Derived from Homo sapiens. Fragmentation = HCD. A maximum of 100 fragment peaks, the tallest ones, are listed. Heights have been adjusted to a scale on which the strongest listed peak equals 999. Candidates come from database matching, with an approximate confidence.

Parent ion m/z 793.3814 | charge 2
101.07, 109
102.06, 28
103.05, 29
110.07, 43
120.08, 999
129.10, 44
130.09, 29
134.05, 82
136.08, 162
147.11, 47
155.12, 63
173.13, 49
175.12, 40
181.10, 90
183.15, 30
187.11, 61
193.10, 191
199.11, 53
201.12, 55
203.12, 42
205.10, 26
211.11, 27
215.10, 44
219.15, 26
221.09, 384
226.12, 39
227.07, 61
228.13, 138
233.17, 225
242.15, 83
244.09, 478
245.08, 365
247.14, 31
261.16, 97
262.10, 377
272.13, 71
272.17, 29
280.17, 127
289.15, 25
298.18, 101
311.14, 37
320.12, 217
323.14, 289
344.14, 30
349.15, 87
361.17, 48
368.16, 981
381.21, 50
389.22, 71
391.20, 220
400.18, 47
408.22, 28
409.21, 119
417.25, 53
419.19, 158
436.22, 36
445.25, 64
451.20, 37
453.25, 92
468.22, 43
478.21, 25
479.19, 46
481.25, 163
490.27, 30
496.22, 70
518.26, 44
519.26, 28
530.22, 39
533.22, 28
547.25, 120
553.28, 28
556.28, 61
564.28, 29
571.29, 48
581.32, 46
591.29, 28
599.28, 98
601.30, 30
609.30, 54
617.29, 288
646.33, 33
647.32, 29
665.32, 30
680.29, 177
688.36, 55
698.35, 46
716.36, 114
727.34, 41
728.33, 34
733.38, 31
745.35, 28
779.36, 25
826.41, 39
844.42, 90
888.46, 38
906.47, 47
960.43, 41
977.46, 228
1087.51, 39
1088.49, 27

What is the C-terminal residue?
That is aspartate (D).

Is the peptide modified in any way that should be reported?
No, there is none to report.

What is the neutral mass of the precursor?
With 1.00728 as the proton mass, (m/z − 1.00728) × 2 = 1584.748 Da.

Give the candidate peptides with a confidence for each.
- GYFIQPTVFGDVQD: confident, 99%

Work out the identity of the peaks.
* 134.05 = y1
* 262.10 = y2
* 361.17 = y3
* 533.22 = y5
* 680.29 = y6
* 779.36 = y7
* 977.46 = y9
* 221.09 = b2
* 368.16 = b3
* 481.25 = b4
* 609.30 = b5
* 906.47 = b8
* 244.09 = y2-H2O
* 245.08 = y2-NH3
* 344.14 = y3-NH3
* 960.43 = y9-NH3
* 1087.51 = y10-H2O
* 1088.49 = y10-NH3
* 591.29 = b5-H2O
* 888.46 = b8-H2O
* 193.10 = a2
* 453.25 = a4
* 173.13 = internal TV-CO
* 181.10 = internal PT-H2O
* 187.11 = internal DV-CO
* 199.11 = internal PT
* 201.12 = internal TV
* 205.10 = internal FG
* 215.10 = internal DV
* 219.15 = internal VF-CO
* 226.12 = internal QP
* 228.13 = internal VQ
* 233.17 = internal FI-CO
* 242.15 = internal IQ
* 247.14 = internal VF
* 261.16 = internal FI
* 272.13 = internal GDV
* 280.17 = internal PTV-H2O
* 298.18 = internal PTV
* 311.14 = internal YF
* 320.12 = internal FGD
* 389.22 = internal FIQ
* 400.18 = internal GDVQ
* 419.19 = internal VFGD
* 445.25 = internal PTVF
* 617.29 = internal PTVFGD
* 101.07 = immonium Q
* 120.08 = immonium F
* 136.08 = immonium Y

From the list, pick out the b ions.
b2, b3, b4, b5 and b8.

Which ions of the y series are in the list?
y1, y2, y3, y5, y6, y7 and y9.

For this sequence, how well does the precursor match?
The theoretical value, m/z 793.3803, yields a relative error of +1.4 ppm.

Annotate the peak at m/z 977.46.
For m/z 977.46, the assignment is y9: the last 9 residues (PTVFGDVQD), charge 1+.